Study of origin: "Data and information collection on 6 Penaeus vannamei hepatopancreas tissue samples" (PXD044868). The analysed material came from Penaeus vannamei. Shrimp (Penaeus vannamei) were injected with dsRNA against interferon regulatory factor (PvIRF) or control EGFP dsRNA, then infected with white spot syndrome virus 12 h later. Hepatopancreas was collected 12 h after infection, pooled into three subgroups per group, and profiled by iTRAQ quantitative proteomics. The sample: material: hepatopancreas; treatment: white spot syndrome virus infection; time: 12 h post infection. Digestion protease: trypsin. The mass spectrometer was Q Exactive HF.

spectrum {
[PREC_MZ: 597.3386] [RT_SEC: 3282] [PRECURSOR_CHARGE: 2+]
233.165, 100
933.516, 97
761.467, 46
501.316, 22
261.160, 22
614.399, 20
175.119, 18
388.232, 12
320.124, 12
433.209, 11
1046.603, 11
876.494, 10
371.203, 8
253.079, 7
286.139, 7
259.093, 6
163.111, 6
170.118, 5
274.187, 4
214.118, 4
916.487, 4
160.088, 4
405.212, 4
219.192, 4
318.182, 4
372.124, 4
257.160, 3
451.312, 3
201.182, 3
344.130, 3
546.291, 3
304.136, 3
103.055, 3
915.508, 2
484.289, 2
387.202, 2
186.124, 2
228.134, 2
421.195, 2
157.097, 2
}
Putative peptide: FLGDFLINVR
Match confidence: 99%
Modifications: none | Chemical formula: C57H88N14O14 | Calculated monoisotopic mass: 1192.6604 Da | Measured neutral mass: 1192.663 Da
Peaks accounted for:
233.17 a2
933.52 y8
761.47 y6
501.32 y4
261.16 b2
614.40 y5
175.12 y1
388.23 y3
320.12 int GDF
433.21 b4
1046.60 y9
876.49 y7
371.20 y3-17
286.14 int LGD
274.19 y2
214.12 int NV
916.49 y8-17
405.21 a4
318.18 b3
257.16 y2-17
915.51 y8-18
484.29 y4-17
186.12 int NV-28
228.13 int IN